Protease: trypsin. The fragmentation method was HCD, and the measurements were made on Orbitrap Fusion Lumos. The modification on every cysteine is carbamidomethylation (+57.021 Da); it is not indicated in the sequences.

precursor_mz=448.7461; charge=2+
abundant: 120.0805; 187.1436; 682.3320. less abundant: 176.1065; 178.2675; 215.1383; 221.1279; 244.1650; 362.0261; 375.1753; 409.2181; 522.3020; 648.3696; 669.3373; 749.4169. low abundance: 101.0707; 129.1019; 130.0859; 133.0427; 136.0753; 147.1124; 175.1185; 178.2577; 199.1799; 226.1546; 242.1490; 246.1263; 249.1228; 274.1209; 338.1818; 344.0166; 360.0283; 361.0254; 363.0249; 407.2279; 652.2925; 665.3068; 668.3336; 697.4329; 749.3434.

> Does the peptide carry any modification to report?
No reportable modification.

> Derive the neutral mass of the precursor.
The value is 895.478 Da, the product of (m/z − 1.00728) and 2.

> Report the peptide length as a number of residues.
8 residues long.

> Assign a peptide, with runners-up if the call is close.
FTGALYPK
Match confidence: firm, 99%
Also possible: none in contention

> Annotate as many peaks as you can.
imm F 120.0805
y1-H2O+ 129.1019
y1-NH3+ 130.0859
imm Y 136.0753
y1+ 147.1124
a2+ 221.1279
y2-H2O+ 226.1546
internal-GAL 242.1490
y2+ 244.1650
b2+ 249.1228
y3+ 407.2279
y6+ 648.3696
y7+ 749.4169

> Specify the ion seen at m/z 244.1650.
m/z 244.1650 corresponds to y2+, i.e. the last 2 residues (PK), charge 1+.

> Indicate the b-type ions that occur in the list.
b2.